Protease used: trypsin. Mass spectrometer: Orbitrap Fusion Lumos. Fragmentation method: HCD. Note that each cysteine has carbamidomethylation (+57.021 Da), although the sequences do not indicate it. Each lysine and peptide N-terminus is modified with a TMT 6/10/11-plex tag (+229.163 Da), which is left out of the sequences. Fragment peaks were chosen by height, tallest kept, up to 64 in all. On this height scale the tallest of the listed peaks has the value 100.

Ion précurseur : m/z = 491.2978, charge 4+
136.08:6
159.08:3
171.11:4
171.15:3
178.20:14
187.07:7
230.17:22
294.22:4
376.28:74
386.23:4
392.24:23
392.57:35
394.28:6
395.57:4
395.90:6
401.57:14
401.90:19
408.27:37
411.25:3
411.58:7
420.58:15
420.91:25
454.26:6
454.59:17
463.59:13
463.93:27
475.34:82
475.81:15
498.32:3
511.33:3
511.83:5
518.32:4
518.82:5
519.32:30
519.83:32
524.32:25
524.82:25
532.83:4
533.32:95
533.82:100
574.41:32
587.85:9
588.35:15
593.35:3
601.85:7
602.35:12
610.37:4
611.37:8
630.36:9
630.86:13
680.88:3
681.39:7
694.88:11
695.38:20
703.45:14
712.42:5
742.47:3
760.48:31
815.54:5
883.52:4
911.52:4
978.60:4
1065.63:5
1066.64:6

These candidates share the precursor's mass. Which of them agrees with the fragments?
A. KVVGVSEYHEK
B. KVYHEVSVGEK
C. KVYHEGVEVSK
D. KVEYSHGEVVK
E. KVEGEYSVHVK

D
For the b and y ions, the match counts are 2 for A, 2 for B, 2 for C, 17 for D and 5 for E.

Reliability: very high
Peak assignments: 376.28 [y1]; 475.34 [y2]; 574.41 [y3]; 703.45 [y4]; 760.48 [y5]; 294.22 [b1++]; 815.54 [b3]; 408.27 [b3++]; 978.60 [b4]; 1065.63 [b5]; 533.32 [b5++]; 601.85 [b6++]; 401.57 [b6+++]; 630.36 [b7++]; 420.58 [b7+++]; 694.88 [b8++]; 463.59 [b8+++]; 742.47 [y5-H2O]; 524.32 [b5-H2O++]; 159.08 [internal GE-CO]; 187.07 [internal GE]; 136.08 [imm(Y)]; 230.17 [intact tag]; 401.90 [b6+++ M+1]; 524.82 [b5-H2O++ M+1]; 533.82 [b5++ M+1]; 630.86 [b7++ M+1]; 1066.64 [b5 M+1]